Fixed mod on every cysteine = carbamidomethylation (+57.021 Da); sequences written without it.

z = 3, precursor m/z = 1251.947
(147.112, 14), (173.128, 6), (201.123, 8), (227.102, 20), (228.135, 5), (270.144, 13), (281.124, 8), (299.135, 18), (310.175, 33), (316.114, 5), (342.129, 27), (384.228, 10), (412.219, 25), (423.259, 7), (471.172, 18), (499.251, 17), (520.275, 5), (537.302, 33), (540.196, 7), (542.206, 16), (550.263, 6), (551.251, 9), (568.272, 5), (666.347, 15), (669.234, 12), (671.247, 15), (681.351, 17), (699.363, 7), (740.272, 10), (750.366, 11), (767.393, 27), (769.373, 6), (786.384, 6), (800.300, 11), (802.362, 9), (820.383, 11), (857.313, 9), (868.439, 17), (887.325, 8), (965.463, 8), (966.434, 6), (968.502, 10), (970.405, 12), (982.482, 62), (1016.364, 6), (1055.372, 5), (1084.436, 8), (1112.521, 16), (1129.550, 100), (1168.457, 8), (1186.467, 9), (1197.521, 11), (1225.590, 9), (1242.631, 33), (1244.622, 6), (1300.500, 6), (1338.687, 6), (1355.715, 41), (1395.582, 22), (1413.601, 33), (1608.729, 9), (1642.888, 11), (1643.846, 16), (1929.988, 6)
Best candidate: SEPEDEAEEGLGGLPSNISSISSLLLFNTTENLYK
Est. probability: 0.99
Mods: none | Molecular formula: C163H257N39O62 | Intensity explained: 76% | Cleavages seen: 15 of 34 | Precursor neutral mass: 3752.819 Da | Order not fixed by the main ion series: S1-E8, G10-L11, G12-L14, P15-L24
Assigned peaks:
* 147.112 = y(1)
* 173.128 = internal IS-CO
* 201.123 = internal IS
* 227.102 = internal EP
* 228.135 = internal NI
* 281.124 = internal PSN-H2O
* 299.135 = internal PSN
* 310.175 = y(2)
* 316.114 = internal DEA
* 342.129 = internal PED
* 412.219 = internal LPSN
* 423.259 = y(3)
* 471.172 = internal EPED
* 499.251 = internal PSNIS
* 520.275 = y(4)-NH3
* 537.302 = y(4)
* 540.196 = b(5)-H2O
* 542.206 = internal PEDEA
* 666.347 = y(5)
* 669.234 = b(6)-H2O
* 671.247 = internal PEDEAE
* 740.272 = b(7)-H2O
* 750.366 = y(6)-NH3
* 767.393 = y(6)
* 868.439 = y(7)
* 887.325 = b(8)
* 965.463 = y(8)-NH3
* 982.482 = y(8)
* 1016.364 = b(9)
* 1055.372 = b(10)-H2O
* 1112.521 = y(9)-NH3
* 1129.550 = y(9)
* 1168.457 = b(11)-H2O
* 1186.467 = b(11)
* 1242.631 = y(10)
* 1338.687 = y(11)-NH3
* 1355.715 = y(11)
* 1395.582 = b(14)-H2O
* 1413.601 = b(14)

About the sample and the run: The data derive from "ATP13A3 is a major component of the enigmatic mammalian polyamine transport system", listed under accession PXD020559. Sample: Cricetulus griseus. Recorded for this sample: strain: CHO cells; material: cells; extract: membrane fraction. Enzyme used for proteolysis: trypsin. The data come from Q Exactive HF. Fragment m/z values are singly charged equivalents where a charge could be assigned, and as recorded otherwise.